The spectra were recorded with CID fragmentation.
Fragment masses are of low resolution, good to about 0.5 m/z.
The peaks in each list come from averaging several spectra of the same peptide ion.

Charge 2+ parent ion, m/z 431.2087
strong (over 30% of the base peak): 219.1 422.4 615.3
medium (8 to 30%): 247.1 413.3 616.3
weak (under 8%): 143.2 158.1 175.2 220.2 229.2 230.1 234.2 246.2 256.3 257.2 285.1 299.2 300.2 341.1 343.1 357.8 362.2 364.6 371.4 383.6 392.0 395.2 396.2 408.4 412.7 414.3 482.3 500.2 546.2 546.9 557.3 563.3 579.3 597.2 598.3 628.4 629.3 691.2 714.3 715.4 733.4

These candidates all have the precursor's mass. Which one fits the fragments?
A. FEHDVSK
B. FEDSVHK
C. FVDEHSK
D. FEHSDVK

Candidate C. The number of matched b and y ions is 6 for A, 5 for B, 10 for C and 6 for D.

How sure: 99%
Fragment annotation: 219.1 is a2, 229.2 is b2-H2O, 234.2 is y2, 247.1 is b2, 362.2 is b3, 371.4 is y3, 422.4 is parent-H2O 2+, 500.2 is y4, 597.2 is y5-H2O, 615.3 is y5, 616.3 is y5 isotope, 628.4 is b5, 629.3 is b5 isotope, 714.3 is y6